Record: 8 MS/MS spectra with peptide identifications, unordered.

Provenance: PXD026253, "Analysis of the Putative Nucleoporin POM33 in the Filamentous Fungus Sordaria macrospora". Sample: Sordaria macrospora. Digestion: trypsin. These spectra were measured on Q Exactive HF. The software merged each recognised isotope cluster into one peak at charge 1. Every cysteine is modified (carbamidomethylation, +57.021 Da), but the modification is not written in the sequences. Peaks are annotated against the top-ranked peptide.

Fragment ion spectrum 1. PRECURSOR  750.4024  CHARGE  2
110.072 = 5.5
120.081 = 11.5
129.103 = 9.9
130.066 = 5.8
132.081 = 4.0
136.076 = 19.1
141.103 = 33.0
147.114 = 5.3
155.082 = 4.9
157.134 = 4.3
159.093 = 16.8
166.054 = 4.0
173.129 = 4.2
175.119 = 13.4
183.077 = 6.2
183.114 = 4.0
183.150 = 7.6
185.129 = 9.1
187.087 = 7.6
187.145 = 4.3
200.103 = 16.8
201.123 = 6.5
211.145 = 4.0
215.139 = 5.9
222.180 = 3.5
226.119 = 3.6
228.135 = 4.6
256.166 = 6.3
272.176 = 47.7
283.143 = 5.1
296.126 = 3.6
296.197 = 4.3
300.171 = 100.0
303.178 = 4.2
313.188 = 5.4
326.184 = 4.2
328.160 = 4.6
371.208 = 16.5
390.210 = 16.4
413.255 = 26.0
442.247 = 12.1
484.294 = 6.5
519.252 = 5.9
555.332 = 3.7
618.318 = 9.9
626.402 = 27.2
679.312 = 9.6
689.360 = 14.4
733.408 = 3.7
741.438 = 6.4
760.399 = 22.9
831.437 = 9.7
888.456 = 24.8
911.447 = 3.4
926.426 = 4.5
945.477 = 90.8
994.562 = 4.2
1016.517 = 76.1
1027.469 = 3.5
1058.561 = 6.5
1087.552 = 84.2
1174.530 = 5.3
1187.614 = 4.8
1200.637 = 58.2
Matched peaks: 157.134 LA-28 internal, 159.093 immonium W, 175.119 y1, 185.129 LA internal, 200.103 AAG internal, 256.166 LAA internal, 272.176 a2, 300.171 b2, 313.188 LAAG internal, 371.208 WLA internal, 390.210 y4, 413.255 b3, 442.247 WLAA internal, 484.294 b4, 519.252 y5, 555.332 b5, 618.318 y6, 689.360 y7, 760.399 y8, 831.437 y9, 888.456 y10, 945.477 y11, 1016.517 y12, 1087.552 y13, 1200.637 y14
First choice: IWLAAGGAAAVEGSAR
Estimated confidence: 0.99
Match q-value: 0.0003

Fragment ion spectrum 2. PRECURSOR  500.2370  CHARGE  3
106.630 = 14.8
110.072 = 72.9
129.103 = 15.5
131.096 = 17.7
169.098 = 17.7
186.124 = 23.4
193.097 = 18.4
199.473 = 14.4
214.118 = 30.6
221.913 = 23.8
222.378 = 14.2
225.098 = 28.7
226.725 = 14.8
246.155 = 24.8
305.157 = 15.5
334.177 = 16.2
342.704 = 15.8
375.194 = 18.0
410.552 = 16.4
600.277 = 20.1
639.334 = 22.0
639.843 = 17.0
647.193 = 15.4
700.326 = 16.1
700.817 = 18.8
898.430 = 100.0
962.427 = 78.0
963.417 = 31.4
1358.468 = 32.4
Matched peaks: 110.072 immonium H, 186.124 a2, 214.118 b2, 246.155 y2, 375.194 y3, 700.326 y12^2+, 898.430 y8-64, 962.427 y8
First choice: VNVSHPDEM[Oxidation]VEAR
Estimated confidence: 0.90
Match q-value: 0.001

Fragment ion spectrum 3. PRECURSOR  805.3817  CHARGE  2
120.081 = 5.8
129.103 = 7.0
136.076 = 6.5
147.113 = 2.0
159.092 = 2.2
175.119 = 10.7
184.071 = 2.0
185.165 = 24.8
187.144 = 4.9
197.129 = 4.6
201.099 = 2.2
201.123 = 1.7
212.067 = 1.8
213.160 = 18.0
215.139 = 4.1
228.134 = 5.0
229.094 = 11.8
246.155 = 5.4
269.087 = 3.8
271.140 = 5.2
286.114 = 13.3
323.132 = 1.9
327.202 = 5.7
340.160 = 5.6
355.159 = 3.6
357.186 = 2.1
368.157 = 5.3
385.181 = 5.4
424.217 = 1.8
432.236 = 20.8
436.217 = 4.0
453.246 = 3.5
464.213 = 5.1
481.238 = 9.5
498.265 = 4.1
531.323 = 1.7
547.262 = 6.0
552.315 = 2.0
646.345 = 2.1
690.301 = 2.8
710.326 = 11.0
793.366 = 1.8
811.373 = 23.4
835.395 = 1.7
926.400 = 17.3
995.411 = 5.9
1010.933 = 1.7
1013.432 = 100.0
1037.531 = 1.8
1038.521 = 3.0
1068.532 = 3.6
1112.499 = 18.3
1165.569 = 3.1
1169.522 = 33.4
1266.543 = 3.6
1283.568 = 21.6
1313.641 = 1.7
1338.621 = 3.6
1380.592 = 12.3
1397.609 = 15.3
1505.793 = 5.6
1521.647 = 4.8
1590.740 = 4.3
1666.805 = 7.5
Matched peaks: 136.076 immonium Y, 159.092 immonium W, 175.119 y1, 185.165 a2, 201.099 NN-28 internal, 213.160 b2, 228.134 LN internal, 229.094 NN internal, 246.155 y2, 271.140 NGV internal, 286.114 NNG internal, 327.202 b3, 385.181 NNGV internal, 424.217 b4-17, 432.236 y3, 481.238 b5-17, 498.265 b5, 547.262 y4, 690.301 y12-18^2+, 710.326 y5, 793.366 y6-18, 811.373 y6, 926.400 y7, 1013.432 y8, 1112.499 y9, 1169.522 y10, 1266.543 y11-17, 1283.568 y11, 1380.592 y12-17, 1397.609 y12
First choice: VLNNGVSDTYDWAR
Estimated confidence: 0.99
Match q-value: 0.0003

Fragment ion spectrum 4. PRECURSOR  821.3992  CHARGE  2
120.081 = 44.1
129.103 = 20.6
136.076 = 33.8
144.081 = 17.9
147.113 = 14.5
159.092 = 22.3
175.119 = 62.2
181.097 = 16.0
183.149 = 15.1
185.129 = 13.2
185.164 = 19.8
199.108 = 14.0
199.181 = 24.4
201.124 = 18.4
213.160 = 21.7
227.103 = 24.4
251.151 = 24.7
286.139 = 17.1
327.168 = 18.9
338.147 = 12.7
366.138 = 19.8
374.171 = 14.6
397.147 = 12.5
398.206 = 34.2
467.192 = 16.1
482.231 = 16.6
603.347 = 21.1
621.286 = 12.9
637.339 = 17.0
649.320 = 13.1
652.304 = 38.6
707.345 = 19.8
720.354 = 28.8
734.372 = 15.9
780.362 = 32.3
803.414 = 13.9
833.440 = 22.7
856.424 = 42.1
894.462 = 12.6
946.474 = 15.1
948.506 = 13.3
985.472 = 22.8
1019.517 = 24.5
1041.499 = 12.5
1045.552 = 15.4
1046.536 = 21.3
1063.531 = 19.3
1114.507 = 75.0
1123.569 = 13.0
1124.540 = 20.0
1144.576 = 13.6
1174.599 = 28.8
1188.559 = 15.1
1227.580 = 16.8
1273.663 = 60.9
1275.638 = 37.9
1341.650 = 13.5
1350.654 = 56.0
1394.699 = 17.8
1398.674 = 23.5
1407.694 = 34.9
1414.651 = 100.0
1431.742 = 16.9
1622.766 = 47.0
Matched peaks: 120.081 immonium F, 129.103 y1-18, 147.113 y1, 159.092 immonium W, 649.320 y7, 720.354 y8, 833.440 y9, 1019.517 y10, 1407.694 y14
First choice: FSPSGFWIASGDVSGK
Estimated confidence: 0.90
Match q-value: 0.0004

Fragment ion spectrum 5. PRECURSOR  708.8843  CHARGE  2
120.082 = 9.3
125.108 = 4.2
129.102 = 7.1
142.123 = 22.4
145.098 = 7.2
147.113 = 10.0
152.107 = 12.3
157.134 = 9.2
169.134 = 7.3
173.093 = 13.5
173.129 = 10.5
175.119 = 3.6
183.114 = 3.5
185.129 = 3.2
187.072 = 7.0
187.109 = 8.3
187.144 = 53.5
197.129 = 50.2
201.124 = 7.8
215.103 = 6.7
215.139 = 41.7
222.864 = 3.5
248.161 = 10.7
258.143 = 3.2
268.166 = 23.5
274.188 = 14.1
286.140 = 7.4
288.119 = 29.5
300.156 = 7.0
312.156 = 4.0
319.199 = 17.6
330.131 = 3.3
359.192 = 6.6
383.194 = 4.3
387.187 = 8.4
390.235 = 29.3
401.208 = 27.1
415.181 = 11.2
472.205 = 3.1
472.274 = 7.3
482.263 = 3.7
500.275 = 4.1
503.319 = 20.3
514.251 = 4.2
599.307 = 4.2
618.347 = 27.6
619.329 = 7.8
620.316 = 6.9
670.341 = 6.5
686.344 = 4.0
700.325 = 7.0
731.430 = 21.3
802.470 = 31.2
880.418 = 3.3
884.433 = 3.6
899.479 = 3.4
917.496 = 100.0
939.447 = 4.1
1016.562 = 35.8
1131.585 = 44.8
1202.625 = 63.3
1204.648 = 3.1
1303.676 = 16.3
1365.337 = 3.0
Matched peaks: 129.102 y1-18, 145.098 TA-28 internal, 147.113 y1, 157.134 AL-28 internal, 173.093 TA internal, 185.129 AL internal, 187.072 AD internal, 187.109 DV-28 internal, 187.144 a2, 197.129 b2-18, 215.103 DV internal, 215.139 b2, 248.161 y2, 268.166 b3-18, 286.140 ADV internal, 288.119 TAD internal, 300.156 DAL internal, 319.199 y3, 330.131 DVD internal, 383.194 b4-18, 387.187 TADV internal, 390.235 y4, 401.208 b4, 415.181 DALD internal, 472.274 a5, 482.263 b5-18, 500.275 b5, 503.319 y5, 618.347 y6, 731.430 y7, 802.470 y8, 899.479 y9-18, 917.496 y9, 1016.562 y10, 1131.585 y11, 1202.625 y12, 1303.676 y13
First choice: LTADVDALDIAATK
Estimated confidence: 0.99
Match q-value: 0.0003

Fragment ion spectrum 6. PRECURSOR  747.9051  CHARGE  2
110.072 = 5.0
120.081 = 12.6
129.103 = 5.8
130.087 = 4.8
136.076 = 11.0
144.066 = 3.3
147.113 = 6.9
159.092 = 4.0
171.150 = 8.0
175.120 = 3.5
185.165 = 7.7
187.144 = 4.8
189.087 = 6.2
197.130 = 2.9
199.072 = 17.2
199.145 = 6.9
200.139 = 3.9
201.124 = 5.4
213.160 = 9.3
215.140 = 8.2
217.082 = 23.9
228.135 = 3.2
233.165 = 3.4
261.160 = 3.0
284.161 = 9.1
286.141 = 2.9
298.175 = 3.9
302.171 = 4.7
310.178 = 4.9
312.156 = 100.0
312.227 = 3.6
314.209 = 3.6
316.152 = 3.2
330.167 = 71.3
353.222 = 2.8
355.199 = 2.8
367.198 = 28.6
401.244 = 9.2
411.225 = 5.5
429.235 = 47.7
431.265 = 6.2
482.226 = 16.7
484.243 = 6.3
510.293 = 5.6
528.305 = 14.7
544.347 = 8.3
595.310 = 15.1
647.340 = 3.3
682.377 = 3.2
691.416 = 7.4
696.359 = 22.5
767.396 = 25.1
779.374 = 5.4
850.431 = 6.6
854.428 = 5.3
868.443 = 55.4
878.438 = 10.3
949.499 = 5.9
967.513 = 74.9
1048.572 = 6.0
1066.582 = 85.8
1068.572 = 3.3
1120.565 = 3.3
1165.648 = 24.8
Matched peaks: 129.103 y1-18, 130.087 y1-17, 136.076 immonium Y, 147.113 y1, 171.150 VV-28 internal, 185.165 LV-28 internal, 187.144 TL-28 internal, 189.087 a2, 197.130 TL-18 internal, 199.072 b2-18, 199.145 VV internal, 201.124 VT internal, 213.160 LV internal, 215.140 TL internal, 217.082 b2, 286.141 LDG internal, 302.171 a3, 310.178 y2, 312.156 b3-18, 312.227 LVV internal, 314.209 TLV internal, 330.167 b3, 367.198 y3, 401.244 a4, 411.225 b4-18, 429.235 b4, 482.226 y4, 510.293 b5-18, 528.305 b5, 595.310 y5, 696.359 y6, 767.396 y7, 850.431 y8-18, 868.443 y8, 949.499 y9-18, 967.513 y9, 1048.572 y10-18, 1066.582 y10, 1165.648 y11
First choice: DTLVVVTATLDGYK
Estimated confidence: 0.99
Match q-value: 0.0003

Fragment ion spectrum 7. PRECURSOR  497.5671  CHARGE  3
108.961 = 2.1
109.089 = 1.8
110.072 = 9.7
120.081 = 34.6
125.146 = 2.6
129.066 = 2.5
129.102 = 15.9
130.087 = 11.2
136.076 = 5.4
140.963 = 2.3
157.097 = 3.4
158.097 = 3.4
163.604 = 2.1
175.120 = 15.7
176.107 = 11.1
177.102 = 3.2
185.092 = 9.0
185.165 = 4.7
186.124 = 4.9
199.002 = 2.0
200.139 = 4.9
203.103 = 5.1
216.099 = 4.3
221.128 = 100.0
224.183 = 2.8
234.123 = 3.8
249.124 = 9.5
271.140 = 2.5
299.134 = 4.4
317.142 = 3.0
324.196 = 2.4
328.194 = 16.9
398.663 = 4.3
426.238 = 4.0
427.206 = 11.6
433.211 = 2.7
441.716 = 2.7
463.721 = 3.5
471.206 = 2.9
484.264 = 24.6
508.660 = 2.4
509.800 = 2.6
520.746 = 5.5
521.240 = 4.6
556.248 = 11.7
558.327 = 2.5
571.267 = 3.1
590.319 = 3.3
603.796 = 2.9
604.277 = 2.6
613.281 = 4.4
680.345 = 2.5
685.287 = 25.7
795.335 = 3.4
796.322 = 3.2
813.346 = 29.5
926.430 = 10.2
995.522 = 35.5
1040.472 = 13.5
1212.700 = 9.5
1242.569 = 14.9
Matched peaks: 110.072 immonium H, 120.081 immonium F, 175.120 y1, 185.092 TT-18 internal, 203.103 TT internal, 216.099 TN internal, 221.128 a2, 249.124 b2, 398.663 y6-17^2+, 427.206 y3, 433.211 b4-18, 463.721 y7^2+, 520.746 y8^2+, 556.248 y4, 571.267 y9^2+, 613.281 y10-17^2+, 685.287 y5, 795.335 y6-18, 796.322 y6-17, 813.346 y6, 926.430 y7, 1040.472 y8, 1242.569 y10
First choice: TFTTNLQEEHDR
Estimated confidence: 0.99
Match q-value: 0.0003

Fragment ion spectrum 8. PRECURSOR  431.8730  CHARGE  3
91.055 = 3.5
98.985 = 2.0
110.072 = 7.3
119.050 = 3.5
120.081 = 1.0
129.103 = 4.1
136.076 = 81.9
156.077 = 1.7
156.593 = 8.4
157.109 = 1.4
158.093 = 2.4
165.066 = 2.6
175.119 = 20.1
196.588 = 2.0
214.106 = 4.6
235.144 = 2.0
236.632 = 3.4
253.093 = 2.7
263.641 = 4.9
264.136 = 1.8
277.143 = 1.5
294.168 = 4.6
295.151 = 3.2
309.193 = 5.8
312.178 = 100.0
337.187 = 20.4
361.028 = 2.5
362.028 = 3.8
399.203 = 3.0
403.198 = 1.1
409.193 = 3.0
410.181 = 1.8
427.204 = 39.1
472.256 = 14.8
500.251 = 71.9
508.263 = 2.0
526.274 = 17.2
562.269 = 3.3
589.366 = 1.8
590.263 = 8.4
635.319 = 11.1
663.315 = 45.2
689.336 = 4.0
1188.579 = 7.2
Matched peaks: 110.072 immonium H, 136.076 immonium Y, 157.109 y1-18, 158.093 y1-17, 175.119 y1, 263.641 b4^2+, 508.263 b4-18, 526.274 b4, 689.336 b5
First choice: M[Oxidation]HKLYDEWR
Estimated confidence: 0.85
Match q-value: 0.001